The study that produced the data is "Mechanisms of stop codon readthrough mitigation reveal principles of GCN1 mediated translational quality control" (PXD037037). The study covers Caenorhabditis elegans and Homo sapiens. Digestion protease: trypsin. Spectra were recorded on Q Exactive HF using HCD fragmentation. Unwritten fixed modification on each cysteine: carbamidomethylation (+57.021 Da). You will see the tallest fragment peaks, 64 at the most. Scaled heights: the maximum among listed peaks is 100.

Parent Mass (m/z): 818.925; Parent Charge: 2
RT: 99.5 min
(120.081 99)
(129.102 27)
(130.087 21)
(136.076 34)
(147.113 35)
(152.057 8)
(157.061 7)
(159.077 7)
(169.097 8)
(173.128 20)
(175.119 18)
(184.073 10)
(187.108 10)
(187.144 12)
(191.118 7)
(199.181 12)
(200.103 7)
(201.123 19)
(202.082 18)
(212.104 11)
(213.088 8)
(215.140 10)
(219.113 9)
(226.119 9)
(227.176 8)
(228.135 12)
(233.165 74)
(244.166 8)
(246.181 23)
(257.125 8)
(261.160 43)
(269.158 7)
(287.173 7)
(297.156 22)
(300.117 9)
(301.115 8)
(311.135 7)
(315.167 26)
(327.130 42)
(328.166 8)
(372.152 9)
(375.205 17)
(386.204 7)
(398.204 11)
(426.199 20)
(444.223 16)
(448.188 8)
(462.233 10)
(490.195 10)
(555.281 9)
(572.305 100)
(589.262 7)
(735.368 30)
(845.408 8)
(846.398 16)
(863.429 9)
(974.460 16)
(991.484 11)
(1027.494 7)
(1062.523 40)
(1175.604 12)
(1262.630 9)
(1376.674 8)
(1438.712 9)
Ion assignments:
- y(1), 147.113
- y(2), 246.181
- y(5), 572.305
- y(6), 735.368
- y(7), 863.429
- y(8), 991.484
- y(9), 1062.523
- y(10), 1175.604
- y(11), 1262.630
- y(12), 1376.674
- b(2), 261.160
- b(3), 375.205
- b(4), 462.233
- y(1)-H2O, 129.102
- y(1)-NH3, 130.087
- y(5)-NH3, 555.281
- y(7)-H2O, 845.408
- y(7)-NH3, 846.398
- y(8)-NH3, 974.460
- b(4)-H2O, 444.223
- a(2), 233.165
- int. SL-CO, 173.128
- int. NS-H2O, 184.073
- int. AQ, 200.103
- int. SL, 201.123
- int. NS, 202.082
- int. PN, 212.104
- int. LN, 228.135
- int. QQ, 257.125
- int. LNS-H2O, 297.156
- int. LNS, 315.167
- int. PND, 327.130
- int. NSLA, 386.204
- int. PNDV, 426.199
- int. YPND, 490.195
- Imm-F, 120.081
- Imm-Y, 136.076
Likeliest peptide: FLNSLAQQYPNDVK
Confidence in the match: very strong, 99%
Other contenders: none in contention
Modified residues: none; Bonds covered: 10 of 13